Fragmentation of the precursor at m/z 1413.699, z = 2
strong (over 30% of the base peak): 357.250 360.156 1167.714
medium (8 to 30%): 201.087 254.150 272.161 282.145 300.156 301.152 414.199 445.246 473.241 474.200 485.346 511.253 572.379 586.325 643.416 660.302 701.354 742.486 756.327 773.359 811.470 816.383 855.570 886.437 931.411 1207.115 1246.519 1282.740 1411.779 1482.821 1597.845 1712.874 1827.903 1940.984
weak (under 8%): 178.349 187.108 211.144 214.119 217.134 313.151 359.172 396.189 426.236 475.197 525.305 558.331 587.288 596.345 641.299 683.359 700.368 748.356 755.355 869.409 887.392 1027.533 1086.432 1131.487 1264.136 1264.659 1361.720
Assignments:
mz,ion
357.250,y3+ +PLK
485.346,y4+ +K
572.379,y5+ +S
643.416,y6+ +A
742.486,y7+ +V
855.570,y8+ +I
1167.714,y11+ +PSQ
1282.740,y12+ +D
1411.779,y13+ +E
1482.821,y14+ +A
1597.845,y15+ +D
1712.874,y16+ +D
1827.903,y17+ +D
1940.984,y18+ +L
1027.533,y19++ +L
1207.115,y22++ +PFD
1264.136,y23++ +N
201.087,b2+ +(+42.01)-AS
300.156,b3+ +V
414.199,b4+ +N
511.253,b5+ +P
886.437,b8+ +FDL
282.145,b3-H2O+
396.189,b4-H2O+
641.299,b6-NH3+
756.327,b7-NH3+
869.409,b8-NH3+
272.161,a3+
187.108,int. SV
211.144,int. PL
214.119,int. VN
301.152,int. SVN
313.151,int. PSQ
359.172,int. NPF
360.156,int. PFD
426.236,int. PSQI
473.241,int. PFDL
474.200,int. NPFD
525.305,int. PSQIV
586.325,int. PFDLL
596.345,int. PSQIVA
701.354,int. PFDLLD
Putative peptide: (+42.01)-ASVNPFDLLDDDAEDPSQIVASKPLK (confidence 90%)
PTMs: acetylation on the N-terminus
Monoisotopic mass: 2825.3971 Da
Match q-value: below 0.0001
Precursor neutral mass: 2825.383 Da

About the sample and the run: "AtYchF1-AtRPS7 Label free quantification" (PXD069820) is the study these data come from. This sample is of Arabidopsis thaliana origin. Peptides were produced with trypsin as the protease. Acquisition: HCD on Orbitrap Fusion Lumos.